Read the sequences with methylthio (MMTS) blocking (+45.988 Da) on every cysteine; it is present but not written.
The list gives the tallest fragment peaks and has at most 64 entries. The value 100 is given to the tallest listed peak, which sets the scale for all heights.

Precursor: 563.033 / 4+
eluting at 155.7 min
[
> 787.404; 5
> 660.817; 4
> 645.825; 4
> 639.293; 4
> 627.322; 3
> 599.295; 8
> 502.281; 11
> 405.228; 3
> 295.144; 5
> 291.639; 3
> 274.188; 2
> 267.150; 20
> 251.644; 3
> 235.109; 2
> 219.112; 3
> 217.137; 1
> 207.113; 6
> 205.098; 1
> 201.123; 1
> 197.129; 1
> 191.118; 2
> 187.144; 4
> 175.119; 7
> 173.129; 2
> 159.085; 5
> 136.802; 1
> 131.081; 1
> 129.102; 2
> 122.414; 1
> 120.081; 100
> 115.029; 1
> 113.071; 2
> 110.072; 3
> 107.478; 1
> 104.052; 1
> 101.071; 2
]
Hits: {"QLFEIDSVDTEGKGDIQQAR": "60%"}
Measured neutral mass: 2248.103 Da
Fragment annotation: a1 at 101.071, F immonium at 120.081, y1 at 175.119, y4(2+) at 251.644, y4 at 502.281, y7 at 787.404

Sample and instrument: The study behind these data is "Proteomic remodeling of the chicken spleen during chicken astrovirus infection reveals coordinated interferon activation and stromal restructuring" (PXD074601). Organism of origin: Gallus gallus. Spleen homogenized in SDS buffer, FASP digestion with trypsin/LysC after TCEP reduction and MMTS alkylation; nanoAcquity UPLC RP-18 160 min gradient, Q Exactive, data-dependent top-12 MS/MS, label-free quantification. Sample conditions: strain: specific-pathogen-free White Leghorn; material: spleen; time: 4 days post-infection. Peptides were produced with trypsin as the protease. The instrument used was Q Exactive.